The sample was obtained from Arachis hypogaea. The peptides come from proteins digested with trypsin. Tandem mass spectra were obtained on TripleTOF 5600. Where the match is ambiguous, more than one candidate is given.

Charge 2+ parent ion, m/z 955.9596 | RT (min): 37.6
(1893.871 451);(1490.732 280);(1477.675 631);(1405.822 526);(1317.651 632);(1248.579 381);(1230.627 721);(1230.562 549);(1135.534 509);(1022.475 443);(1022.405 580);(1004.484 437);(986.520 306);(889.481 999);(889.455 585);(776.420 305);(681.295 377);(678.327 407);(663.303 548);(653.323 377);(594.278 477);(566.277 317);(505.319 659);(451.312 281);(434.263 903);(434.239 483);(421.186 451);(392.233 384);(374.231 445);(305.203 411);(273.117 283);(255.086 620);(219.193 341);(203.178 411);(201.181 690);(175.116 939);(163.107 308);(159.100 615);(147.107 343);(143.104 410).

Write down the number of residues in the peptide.
The peptide is 13 residues long.

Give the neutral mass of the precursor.
1909.905 Da, found by subtracting 1.00728 from the m/z and multiplying the difference by 2.

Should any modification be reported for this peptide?
Reportable modification: yes; an iTRAQ 8-plex tag on the N-terminus and carbamidomethylation on C2.

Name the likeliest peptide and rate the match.
(+304.21)-EC(+57.02)SPEDLLIEMDR (very strong)

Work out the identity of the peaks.
889.481 -> y7, 175.116 -> y1, 434.263 -> b1, 1230.627 -> y10, 1317.651 -> y11, 1477.675 -> y12, 663.303 -> y5, 1135.534 -> b7, 594.278 -> b2, 421.186 -> y3, 653.323 -> a3, 273.117 -> y2-NH3, 1490.732 -> b10

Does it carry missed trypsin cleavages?
No.

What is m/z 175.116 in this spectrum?
That peak, m/z 175.116, is y1: the last residue (R), charge 1+.

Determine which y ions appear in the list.
y1, y3, y5, y7, y10, y11 and y12.

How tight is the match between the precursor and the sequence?
The m/z should be 955.9607 in theory, so the error is -1.1 ppm.